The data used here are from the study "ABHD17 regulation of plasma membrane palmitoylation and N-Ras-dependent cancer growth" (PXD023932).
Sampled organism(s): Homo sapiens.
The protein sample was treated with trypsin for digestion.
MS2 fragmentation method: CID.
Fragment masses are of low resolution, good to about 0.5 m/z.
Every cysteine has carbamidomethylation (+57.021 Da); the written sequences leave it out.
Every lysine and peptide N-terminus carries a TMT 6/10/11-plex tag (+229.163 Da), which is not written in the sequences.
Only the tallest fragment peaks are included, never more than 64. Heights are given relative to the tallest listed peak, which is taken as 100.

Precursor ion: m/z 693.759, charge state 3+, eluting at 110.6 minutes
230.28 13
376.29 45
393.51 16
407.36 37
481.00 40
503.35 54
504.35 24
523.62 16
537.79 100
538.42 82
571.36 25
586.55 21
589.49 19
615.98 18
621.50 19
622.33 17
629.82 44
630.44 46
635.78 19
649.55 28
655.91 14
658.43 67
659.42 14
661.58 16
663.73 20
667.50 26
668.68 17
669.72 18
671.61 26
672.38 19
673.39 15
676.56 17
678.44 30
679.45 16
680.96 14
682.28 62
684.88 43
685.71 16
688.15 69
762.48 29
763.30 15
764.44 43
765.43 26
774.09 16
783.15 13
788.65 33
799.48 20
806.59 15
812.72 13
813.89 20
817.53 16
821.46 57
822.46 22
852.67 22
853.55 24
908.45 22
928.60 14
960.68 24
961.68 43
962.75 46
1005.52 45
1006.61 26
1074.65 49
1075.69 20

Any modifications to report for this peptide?
No modifications to list.

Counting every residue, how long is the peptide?
The peptide has 12 residues.

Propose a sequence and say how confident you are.
KLLFNPSGPYQK
Assignment confidence: 99%

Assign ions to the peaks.
ion	m/z
y1	376.29
b3(2+)	407.36
b4(2+)	481.00
y7(2+)	503.35
y2	504.35
b5(2+)	537.79
b6(2+)	586.55
b7(2+)	629.82
b8-18(2+)	649.55
b8(2+)	658.43
y3	667.50
y4	764.44
y4 13C	765.43
b10(2+)	788.65
y5	821.46
y5 13C	822.46
b11(2+)	852.67
y6	908.45
b4	960.68
y7	1005.52
y7 13C	1006.61
b5	1074.65
b5 13C	1075.69

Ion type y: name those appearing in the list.
y1, y2, y3, y4, y5, y6 and y7.

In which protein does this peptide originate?
Chemokine-like factor (CKLF, Q9UBR5), residues 131 to 142.

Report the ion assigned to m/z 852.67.
That's b11(2+) at m/z 852.67, in other words the first 11 residues (KLLFNPSGPYQ), charge 2+.

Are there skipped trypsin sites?
The missed-cleavage count is 1, with no cut after K1.